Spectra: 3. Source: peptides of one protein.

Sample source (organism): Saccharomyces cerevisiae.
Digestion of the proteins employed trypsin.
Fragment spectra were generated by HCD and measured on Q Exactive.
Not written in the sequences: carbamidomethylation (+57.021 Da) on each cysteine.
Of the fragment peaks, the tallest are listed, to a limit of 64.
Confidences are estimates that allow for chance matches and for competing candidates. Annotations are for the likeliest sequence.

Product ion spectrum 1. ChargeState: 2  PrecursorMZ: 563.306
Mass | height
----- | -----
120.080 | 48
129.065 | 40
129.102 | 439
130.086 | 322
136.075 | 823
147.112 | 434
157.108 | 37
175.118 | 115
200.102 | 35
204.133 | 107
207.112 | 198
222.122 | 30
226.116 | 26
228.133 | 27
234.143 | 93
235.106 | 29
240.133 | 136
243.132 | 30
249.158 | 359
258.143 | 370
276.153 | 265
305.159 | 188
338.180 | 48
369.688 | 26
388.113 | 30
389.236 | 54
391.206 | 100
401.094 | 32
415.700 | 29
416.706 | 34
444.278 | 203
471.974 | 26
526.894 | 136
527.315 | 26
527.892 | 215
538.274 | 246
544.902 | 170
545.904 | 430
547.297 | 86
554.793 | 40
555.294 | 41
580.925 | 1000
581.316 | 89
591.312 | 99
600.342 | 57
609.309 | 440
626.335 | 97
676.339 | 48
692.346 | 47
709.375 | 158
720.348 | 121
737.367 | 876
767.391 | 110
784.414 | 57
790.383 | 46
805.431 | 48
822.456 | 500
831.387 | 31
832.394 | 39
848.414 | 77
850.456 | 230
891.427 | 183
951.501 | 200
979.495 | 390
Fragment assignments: 147.112 = y1+ | 276.153 = y2+ | 389.236 = y3+ | 391.206 = b3+ | 538.274 = b4+ | 609.309 = b5+ | 305.159 = b5++ | 737.367 = b6+ | 850.456 = b7+ | 979.495 = b8+ | 129.102 = y1-H2O+ | 130.086 = y1-NH3+ | 258.143 = y2-H2O+ | 720.348 = b6-NH3+ | 581.316 = a5+ | 709.375 = a6+ | 822.456 = a7+ | 951.501 = a8+ | 554.793 = parent-NH3++ | 200.102 = internal-AQ | 207.112 = internal-AY-CO | 235.106 = internal-AY | 243.132 = internal-IE | 120.080 = Imm-F | 136.075 = Imm-Y | 555.294 = parent-NH3++ iso1
Call: RAYFAQIEK
Confidence: 99%
Next best: none

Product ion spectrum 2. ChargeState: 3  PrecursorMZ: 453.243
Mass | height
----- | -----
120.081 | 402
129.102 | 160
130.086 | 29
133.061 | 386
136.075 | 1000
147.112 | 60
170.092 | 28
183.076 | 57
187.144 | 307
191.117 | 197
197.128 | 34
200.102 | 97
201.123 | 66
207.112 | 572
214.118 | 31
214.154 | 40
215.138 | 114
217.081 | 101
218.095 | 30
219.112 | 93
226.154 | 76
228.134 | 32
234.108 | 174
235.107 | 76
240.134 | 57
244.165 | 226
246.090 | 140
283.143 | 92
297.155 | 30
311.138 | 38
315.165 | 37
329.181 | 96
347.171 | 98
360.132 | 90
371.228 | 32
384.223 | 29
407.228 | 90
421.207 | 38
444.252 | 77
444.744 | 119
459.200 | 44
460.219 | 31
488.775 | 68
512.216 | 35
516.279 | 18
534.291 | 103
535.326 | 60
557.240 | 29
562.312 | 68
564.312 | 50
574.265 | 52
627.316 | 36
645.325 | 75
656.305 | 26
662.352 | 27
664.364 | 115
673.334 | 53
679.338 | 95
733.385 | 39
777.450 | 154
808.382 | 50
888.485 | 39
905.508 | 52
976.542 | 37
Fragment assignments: 147.112 = y1+ | 244.165 = y2+ | 407.228 = y3+ | 535.326 = y4+ | 664.364 = y5+ | 777.450 = y6+ | 905.508 = y7+ | 976.542 = y8+ | 488.775 = y8++ | 562.312 = y9++ | 235.107 = b2+ | 129.102 = y1-H2O+ | 130.086 = y1-NH3+ | 226.154 = y2-H2O+ | 888.485 = y7-NH3+ | 444.252 = y7-H2O++ | 444.744 = y7-NH3++ | 207.112 = a2+ | 191.117 = internal-FA-CO | 200.102 = internal-AQ | 219.112 = internal-FA | 283.143 = internal-YF-CO | 311.138 = internal-YF | 347.171 = internal-FAQ | 371.228 = internal-IEK | 421.207 = internal-EKY | 534.291 = internal-IEKY | 120.081 = Imm-F | 136.075 = Imm-Y
Call: AYFAQIEKYPK
Confidence: 99%
Next best: none

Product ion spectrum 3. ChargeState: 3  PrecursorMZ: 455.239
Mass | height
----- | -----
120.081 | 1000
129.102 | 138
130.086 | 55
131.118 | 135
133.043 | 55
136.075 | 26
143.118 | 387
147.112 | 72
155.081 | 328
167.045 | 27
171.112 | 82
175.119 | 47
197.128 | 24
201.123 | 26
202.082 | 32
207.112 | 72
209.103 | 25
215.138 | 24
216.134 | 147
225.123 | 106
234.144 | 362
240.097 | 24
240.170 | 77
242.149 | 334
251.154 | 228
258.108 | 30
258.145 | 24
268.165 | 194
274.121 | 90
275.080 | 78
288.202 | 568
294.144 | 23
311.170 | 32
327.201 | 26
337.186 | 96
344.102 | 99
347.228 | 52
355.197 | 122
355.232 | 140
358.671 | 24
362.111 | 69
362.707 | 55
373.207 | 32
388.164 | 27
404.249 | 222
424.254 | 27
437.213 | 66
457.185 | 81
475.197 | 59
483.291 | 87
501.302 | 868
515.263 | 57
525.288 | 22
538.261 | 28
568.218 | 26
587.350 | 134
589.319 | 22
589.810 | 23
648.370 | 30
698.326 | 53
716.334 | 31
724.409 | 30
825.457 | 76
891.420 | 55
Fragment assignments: 147.112 = y1+ | 234.144 = y2+ | 347.228 = y3+ | 404.249 = y4+ | 501.302 = y5+ | 251.154 = y5++ | 648.370 = y6+ | 242.149 = b2+ | 355.232 = b3+ | 515.263 = b4+ | 716.334 = b6+ | 129.102 = y1-H2O+ | 130.086 = y1-NH3+ | 216.134 = y2-H2O+ | 483.291 = y5-H2O+ | 225.123 = b2-NH3+ | 698.326 = b6-H2O+ | 143.118 = internal-GI-CO | 155.081 = internal-PG | 171.112 = internal-GI | 201.123 = internal-IS | 202.082 = internal-NS | 258.145 = internal-GIS | 268.165 = internal-PGI | 274.121 = internal-LC | 275.080 = internal-CN | 344.102 = internal-CNS-H2O | 355.197 = internal-PGIS | 362.111 = internal-CNS | 388.164 = internal-LCN | 475.197 = internal-LCNS | 120.081 = Imm-F | 133.043 = Imm-C(cam)
Call: LQLCNSFPGISK
Confidence: 99%
Next best: none

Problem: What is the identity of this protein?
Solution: Dolichyl-diphosphooligosaccharide--protein glycosyltransferase subunit OST2 (OST2, P46964).

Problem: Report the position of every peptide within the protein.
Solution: RAYFAQIEK (32-40), AYFAQIEKYPK (33-43), LQLCNSFPGISK (96-107).

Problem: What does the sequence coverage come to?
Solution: 24 of 130 residues, which is 18%.